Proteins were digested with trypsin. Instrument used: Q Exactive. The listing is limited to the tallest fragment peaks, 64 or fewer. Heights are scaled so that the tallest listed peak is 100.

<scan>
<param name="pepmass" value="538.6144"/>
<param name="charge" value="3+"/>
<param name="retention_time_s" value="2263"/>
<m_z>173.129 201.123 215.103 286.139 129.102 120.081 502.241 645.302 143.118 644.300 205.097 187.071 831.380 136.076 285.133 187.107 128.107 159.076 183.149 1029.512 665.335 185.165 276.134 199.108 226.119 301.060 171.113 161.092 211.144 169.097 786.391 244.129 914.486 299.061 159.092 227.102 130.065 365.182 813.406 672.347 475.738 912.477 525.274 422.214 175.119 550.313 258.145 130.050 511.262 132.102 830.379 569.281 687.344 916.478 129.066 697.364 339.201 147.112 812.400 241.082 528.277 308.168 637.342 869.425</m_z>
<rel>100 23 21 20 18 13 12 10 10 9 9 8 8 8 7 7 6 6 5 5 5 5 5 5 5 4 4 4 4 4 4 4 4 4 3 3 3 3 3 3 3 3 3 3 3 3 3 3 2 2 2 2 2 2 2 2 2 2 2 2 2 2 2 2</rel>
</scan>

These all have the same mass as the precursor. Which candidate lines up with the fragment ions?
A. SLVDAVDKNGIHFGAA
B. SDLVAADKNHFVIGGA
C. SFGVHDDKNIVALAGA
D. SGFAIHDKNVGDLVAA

A, namely SLVDAVDKNGIHFGAA. In terms of matched b and y ions, the counts are 9 for A, 0 for B, 0 for C and 1 for D.

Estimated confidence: confident
Annotation: {"a2": 173.13, "b2": 201.12, "internal VDA": 286.14, "Imm-F": 120.08, "y5": 502.24, "y10": 1029.51, "internal FGA": 276.13, "y2": 161.09, "y8": 786.39, "y9": 914.49, "y4": 365.18, "y7": 672.35, "internal NGIH": 422.21, "y6²⁺": 308.17}